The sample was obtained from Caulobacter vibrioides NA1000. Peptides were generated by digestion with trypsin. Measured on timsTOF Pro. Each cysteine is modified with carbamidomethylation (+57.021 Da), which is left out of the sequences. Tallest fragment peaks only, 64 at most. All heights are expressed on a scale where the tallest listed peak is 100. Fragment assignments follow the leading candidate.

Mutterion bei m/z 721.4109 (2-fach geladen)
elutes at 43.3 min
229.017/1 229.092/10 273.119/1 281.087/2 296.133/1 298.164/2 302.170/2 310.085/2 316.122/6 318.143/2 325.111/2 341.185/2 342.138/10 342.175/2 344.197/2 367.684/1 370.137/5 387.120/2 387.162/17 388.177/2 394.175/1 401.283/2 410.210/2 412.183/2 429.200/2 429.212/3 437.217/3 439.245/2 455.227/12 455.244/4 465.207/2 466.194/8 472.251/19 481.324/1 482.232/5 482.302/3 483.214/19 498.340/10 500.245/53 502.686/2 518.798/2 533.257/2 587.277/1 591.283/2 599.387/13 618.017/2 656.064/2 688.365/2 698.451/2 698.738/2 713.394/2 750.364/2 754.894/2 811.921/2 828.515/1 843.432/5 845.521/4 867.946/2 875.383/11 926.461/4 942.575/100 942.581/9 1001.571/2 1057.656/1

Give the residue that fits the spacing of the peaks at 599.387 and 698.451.
It works out to 99.064, which fits valine (V) (residue mass 99.068).

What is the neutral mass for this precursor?
1440.807 Da; that is (m/z − 1.00728) times 2.

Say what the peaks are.
y3 +LLR = 401.283 | y4 +P = 498.340 | y5 +T = 599.387 | y6 +V = 698.451 | y7 +F = 845.521 | y8 +P = 942.575 | b3 +ASN = 273.119 | b4 +N = 387.162 | b5 +I = 500.245 | b8 +PFV = 843.432 | b4-NH3 = 370.137 | b5-H2O = 482.232 | b5-NH3 = 483.214 | b9-H2O = 926.461 | a5 = 472.251 | internal NN = 229.092 | internal SNN = 316.122 | internal NNI = 342.175 | internal PFV = 344.197

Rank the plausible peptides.
ASNNIPFVTPLLR
Confidence in the match: confident